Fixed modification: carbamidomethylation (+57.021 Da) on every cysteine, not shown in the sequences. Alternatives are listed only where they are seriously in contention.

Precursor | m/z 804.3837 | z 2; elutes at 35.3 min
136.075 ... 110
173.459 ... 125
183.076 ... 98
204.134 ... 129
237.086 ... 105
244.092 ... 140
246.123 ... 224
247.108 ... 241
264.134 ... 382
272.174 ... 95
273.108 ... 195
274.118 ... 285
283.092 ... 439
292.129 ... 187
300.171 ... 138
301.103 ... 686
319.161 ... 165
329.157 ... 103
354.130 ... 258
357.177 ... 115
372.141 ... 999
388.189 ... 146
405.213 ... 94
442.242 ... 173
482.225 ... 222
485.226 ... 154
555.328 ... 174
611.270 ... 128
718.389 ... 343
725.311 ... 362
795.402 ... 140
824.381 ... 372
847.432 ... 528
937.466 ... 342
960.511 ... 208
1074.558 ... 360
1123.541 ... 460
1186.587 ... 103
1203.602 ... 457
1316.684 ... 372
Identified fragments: imm Y 136.08, y2 204.13, int NE 244.09, int IW-CO 272.17, a2 273.11, b2-H2O 283.09, int IW 300.17, b2 301.10, y3 319.16, b3-H2O 354.13, b3 372.14, y4 482.23, b4 485.23, y5 611.27, y6 725.31, y7 824.38, y8 937.47, y9 1123.54
Ranked matches:
  [+42.0106]-EEAIWLVNEYDGK (85%)
Formula: C73H106N16O25; Precursor mass error: +0.8 ppm; Explained intensity: 52%; Cleavages seen: 10 of 12; Source protein: N-acetyl sugar amidotransferase (HMPREF0397_1941, D5RFF6); Residues the ladder does not order: E1-E2, G12-K13

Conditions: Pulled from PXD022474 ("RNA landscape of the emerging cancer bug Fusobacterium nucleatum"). Taxon: Fusobacterium nucleatum subsp. nucleatum ATCC 23726. Experimental condition: strain: ATCC 23726. Peptides were produced with trypsin as the protease. Setup: Orbitrap Fusion, HCD.